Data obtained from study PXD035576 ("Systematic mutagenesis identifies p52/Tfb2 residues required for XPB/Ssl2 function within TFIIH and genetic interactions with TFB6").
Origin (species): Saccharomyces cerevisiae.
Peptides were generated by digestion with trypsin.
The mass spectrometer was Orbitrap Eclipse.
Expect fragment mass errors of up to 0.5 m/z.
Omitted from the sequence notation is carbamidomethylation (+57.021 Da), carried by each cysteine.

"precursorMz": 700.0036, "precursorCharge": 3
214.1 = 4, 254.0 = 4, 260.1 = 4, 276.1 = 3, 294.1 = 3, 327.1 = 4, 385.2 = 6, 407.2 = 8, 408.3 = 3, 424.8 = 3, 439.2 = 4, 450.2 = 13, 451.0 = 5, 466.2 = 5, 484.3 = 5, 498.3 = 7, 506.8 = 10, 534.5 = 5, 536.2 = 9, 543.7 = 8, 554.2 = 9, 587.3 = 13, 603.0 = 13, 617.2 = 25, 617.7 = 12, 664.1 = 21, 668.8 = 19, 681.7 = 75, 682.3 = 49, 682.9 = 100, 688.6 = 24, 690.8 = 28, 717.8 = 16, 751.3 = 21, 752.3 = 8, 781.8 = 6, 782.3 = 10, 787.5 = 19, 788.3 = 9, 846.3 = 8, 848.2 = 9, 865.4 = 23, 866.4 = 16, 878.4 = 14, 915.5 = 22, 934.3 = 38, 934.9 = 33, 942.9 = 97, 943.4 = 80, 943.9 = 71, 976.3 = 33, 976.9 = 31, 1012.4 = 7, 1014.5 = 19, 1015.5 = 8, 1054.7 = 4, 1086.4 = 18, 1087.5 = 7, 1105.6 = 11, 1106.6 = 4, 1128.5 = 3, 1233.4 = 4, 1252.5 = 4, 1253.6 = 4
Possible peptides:
1. NVLDKEEEEFNSQEFLK, very strong, 99%
PTMs: none
Elemental formula: C92H140N22O34
Calculated monoisotopic mass: 2096.9902 Da
Error: -0.6 ppm
Bonds covered: 10 of 16
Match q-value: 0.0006
Protein: Autophagy-related protein 11 (ATG11, Q12527)
Order not fixed by the main ion series: N1-V2, D4-E9
Fragment ions: 214.1: b2+; 260.1: y2+; 327.1: b3+; 407.2: y3+; 506.8: y8++; 536.2: y4+; 543.7: b9++; 617.2: b10++; 664.1: y5+; 682.3: b6-NH3+; 717.8: b12++; 751.3: y6+; 752.3: y6+ iso1; 782.3: b13++; 846.3: b14++; 865.4: y7+; 866.4: y7+ iso1; 942.9: y15++; 976.3: b16++; 1012.4: y8+; 1086.4: b9+; 1087.5: b9+ iso1; 1233.4: b10+; 1252.5: y10-H2O+; 1253.6: y10-H2O+ iso1